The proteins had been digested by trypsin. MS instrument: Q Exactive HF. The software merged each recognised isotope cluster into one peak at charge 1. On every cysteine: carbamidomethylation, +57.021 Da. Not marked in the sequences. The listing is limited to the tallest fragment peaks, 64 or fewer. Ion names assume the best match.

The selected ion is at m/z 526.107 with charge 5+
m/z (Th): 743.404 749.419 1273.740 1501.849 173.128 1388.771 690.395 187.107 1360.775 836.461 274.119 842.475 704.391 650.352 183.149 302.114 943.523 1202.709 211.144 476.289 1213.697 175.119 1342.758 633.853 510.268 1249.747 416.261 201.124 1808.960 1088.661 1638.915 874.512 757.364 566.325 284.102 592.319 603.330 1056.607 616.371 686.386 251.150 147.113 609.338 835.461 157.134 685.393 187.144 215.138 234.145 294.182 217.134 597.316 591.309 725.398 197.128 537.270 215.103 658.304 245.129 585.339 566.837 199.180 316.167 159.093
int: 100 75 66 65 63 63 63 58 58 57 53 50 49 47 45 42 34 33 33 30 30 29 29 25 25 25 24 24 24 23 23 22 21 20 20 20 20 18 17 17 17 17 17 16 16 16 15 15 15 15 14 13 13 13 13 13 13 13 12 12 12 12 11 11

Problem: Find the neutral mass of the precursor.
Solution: 2625.499 Da, the result of (m/z minus 1.00728) times 5.

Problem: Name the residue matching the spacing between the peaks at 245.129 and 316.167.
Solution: For a gap of 71.038, the match is alanine (A), with residue mass 71.037.

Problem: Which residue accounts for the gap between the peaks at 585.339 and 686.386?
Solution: Delta = 101.047; match: threonine (T) (residue mass 101.048).

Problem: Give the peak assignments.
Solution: y(1) +K = 147.11 | y(2) +S = 234.15 | y(5) +THI = 585.34 | y(6) +T = 686.39 | y(7) +G = 743.40 | y(8) +V = 842.48 | y(9) +T = 943.52 | y(10) +L = 1056.61 | b(2) +FP = 245.13 | b(3) +A = 316.17 | b(10) = 1088.66 | b(13) +GSQ = 1360.78 | y(7)-18 = 725.40 | b(13)-18 = 1342.76 | a(2) = 217.13

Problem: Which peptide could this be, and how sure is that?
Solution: FPAIHKPIAIGSQPLLTVGTTHISK - very strong

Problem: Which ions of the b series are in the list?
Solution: b2, b3, b10 and b13.

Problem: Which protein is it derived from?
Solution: Endoplasmic reticulum lectin (H671_1g3626, A0A061IMZ2), residues 315 to 339; number of other genes with the same peptide: 1.

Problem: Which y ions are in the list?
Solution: y1, y2, y5, y6, y7, y8, y9 and y10.

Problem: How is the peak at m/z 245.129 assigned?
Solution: For m/z 245.129, the assignment is b(2): the first 2 residues (FP), charge 1+.